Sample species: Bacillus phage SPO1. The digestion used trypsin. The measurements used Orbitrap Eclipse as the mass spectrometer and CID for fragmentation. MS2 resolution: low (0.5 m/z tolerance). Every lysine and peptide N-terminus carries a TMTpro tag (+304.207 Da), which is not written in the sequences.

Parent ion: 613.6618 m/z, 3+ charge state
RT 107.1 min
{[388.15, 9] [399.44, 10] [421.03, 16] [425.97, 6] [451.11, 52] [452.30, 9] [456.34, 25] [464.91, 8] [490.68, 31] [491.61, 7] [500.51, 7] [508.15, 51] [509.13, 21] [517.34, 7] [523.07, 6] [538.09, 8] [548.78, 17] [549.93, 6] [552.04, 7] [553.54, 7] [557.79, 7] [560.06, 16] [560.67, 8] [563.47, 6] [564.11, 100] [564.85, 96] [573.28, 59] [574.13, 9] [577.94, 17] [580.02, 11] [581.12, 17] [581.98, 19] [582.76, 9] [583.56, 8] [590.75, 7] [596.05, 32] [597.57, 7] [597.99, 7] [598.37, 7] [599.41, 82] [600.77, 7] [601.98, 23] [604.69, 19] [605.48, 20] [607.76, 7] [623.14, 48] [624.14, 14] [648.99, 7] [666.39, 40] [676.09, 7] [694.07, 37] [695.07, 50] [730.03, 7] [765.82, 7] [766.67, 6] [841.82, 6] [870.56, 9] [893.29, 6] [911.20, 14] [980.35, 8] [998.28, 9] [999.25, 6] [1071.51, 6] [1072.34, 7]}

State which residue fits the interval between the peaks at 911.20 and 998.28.
Here the gap is 87.08, a match for serine (S) with its residue mass of 87.03.

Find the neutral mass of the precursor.
Neutral mass = 3 × (m/z − 1.00728) = 1837.964 Da.

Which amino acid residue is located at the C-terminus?
It is lysine (K).

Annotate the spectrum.
564.11 → b7-H2O^2+
573.28 → b7^2+
451.11 → y1
508.15 → y2
695.07 → b10^2+
623.14 → y3
666.39 → b9^2+
694.07 → y4
490.68 → b6-H2O^2+
456.34 → b5^2+
509.13 → y2 isotope
421.03 → y5^2+
624.14 → y3 isotope
911.20 → b5
998.28 → b6
452.30 → y1 isotope
980.35 → b6-H2O
999.25 → b6 isotope
893.29 → b5-H2O

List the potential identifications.
SIDQYSFADGK
Confidence in the match: confident

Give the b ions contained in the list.
b5, b6, b7, b9 and b10.

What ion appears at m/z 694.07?
You are looking at y4 at m/z 694.07, which corresponds to the last 4 residues (ADGK), charge 1+.